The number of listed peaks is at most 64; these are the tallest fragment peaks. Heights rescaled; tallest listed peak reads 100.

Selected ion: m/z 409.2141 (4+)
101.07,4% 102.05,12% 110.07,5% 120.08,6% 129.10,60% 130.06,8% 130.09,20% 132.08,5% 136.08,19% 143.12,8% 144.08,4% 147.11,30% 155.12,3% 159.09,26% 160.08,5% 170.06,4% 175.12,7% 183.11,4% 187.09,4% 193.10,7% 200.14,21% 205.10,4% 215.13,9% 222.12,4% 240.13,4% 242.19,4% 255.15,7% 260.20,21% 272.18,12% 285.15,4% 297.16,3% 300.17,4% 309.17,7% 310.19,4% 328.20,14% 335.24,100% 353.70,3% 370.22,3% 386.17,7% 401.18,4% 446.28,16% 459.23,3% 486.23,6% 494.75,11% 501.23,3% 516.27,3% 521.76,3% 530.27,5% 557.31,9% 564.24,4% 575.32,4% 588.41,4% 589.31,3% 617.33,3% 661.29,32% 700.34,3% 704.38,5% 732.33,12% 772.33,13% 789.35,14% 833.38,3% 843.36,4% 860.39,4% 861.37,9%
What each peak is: [(147.11, "y1 +K"), (260.20, "y2 +L"), (446.28, "y3 +W"), (575.32, "y4 +E"), (200.14, "b2 +AK"), (328.20, "b3 +Q"), (494.75, "b8++"), (530.27, "b9++ +A"), (129.10, "y1-H2O"), (130.09, "y1-NH3"), (242.19, "y2-H2O"), (215.13, "y3-NH3++"), (557.31, "y4-H2O"), (183.11, "b2-NH3"), (310.19, "b3-H2O"), (486.23, "b8-NH3++"), (521.76, "b9-NH3++"), (401.18, "int RED"), (564.24, "int YRED"), (661.29, "int PYRED"), (732.33, "int PYREDA"), (101.07, "imm. Q"), (102.05, "imm. E"), (136.08, "imm. Y"), (159.09, "imm. W")]
Best candidate: AKQPYREDAEWLK
Reliability: 0.99
Mods: none
Chemical formula: C74H112N20O22
Intensity explained: 54%
Bonds covered: 7 of 12

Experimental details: The sample was prepared from Mus musculus. Experimental condition: material: keratinocytes; genotype: Cre-inducible TurboID-MAP3K1 transgenic. Cleavage enzyme: trypsin. Precursors were fragmented using HCD; instrument: Orbitrap Eclipse.